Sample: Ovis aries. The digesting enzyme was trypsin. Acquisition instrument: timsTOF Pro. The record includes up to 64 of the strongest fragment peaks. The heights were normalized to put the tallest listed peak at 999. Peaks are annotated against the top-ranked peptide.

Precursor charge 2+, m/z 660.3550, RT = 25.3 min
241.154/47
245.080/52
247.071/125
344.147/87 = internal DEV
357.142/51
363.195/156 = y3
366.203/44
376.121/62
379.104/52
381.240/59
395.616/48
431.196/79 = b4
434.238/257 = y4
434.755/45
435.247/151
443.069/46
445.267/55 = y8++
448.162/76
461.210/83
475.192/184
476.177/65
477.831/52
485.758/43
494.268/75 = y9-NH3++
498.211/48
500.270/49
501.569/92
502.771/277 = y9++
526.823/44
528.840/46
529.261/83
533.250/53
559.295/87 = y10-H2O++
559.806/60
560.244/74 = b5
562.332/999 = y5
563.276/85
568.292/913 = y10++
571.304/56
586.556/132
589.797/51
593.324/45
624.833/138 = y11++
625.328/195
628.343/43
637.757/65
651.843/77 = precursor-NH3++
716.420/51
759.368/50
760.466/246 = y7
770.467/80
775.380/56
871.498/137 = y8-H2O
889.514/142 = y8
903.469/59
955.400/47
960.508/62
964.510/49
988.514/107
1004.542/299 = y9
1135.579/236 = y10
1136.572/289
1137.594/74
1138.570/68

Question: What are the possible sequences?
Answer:
1. ALMDEVVKATSR: secure

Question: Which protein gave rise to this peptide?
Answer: Phosphoglycerate kinase (PGK1, B7TJ13), residues 354 to 365.

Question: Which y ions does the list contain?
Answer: y3, y4, y5, y7, y8, y9, y10 and y11.

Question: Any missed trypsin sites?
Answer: After K8; 1 in total.